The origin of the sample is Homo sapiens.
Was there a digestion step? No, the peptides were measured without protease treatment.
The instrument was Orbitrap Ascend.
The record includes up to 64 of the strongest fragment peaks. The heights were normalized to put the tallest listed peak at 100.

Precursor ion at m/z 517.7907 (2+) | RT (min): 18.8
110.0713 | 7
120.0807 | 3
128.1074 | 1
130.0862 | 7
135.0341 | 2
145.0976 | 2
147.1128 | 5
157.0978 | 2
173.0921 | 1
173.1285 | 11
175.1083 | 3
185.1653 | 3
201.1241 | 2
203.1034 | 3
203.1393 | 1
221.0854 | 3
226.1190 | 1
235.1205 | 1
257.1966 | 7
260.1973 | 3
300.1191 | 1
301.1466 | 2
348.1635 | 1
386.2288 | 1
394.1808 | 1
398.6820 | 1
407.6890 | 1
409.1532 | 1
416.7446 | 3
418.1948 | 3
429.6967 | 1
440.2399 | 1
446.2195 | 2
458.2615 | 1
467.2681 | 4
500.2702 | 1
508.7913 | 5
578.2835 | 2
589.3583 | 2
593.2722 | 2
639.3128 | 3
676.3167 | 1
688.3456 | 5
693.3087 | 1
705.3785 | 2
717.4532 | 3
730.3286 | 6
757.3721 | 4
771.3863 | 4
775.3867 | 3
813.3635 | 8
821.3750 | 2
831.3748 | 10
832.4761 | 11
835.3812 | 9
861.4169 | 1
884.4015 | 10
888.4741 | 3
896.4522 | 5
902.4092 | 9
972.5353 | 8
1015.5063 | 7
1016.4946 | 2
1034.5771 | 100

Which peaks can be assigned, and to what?
130.0862 is y1-17, 147.1128 is y1, 175.1083 is a2, 203.1034 is b2, 260.1973 is y2, 300.1191 is b3-18, 416.7446 is y7^2+, 458.2615 is y8-18^2+, 467.2681 is y8^2+, 508.7913 is parent-18^2+, 589.3583 is y5, 676.3167 is b6, 717.4532 is y6, 757.3721 is b7-18, 775.3867 is b7, 832.4761 is y7, 888.4741 is b8, 1034.5771 is parent

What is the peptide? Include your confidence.
TTDKETVLK
Posterior probability: 99%

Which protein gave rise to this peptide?
T-complex protein 11-like protein 1 (TCP11L1, Q9NUJ3), residues 417 to 425.

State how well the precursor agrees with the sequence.
The calculated m/z is 517.7900, so the error is +1.3 ppm.